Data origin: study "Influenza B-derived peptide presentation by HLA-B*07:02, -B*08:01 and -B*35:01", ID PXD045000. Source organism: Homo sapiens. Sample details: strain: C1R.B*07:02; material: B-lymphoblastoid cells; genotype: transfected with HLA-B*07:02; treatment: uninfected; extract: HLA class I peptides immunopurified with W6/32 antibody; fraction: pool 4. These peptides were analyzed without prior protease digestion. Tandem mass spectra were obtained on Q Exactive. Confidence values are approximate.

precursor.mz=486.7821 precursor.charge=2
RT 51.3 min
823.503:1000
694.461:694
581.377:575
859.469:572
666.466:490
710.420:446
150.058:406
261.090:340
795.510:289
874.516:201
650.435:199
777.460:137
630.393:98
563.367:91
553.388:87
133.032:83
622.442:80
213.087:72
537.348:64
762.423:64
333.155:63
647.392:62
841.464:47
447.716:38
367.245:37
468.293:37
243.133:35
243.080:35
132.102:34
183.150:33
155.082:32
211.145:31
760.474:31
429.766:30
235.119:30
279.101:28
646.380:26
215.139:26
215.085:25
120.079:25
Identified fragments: 150.058 -> y1 +M; 279.101 -> y2 +E; 762.423 -> y6; 859.469 -> y7 +P; 211.145 -> b2 +IP; 367.245 -> b3 +R; 581.377 -> b5 +IT; 694.461 -> b6 +I; 823.503 -> b7 +E; 261.090 -> y2-18; 841.464 -> y7-18; 563.367 -> b5-18; 183.150 -> a2; 666.466 -> a6; 795.510 -> a7; 215.139 -> int. IT; 243.133 -> int. IE; 468.293 -> int. PRIT; 710.420 -> int. PRITIE
Ranking:
#1 IPRITIEM 99%
Modified residues: none | Molecular formula: C43H77N11O12S | Precursor mass error: +2.3 ppm | Explained intensity: 78% | Bond coverage: 6 of 7 | Taxon: Homo sapiens | Stretches of unproven order: I4-T5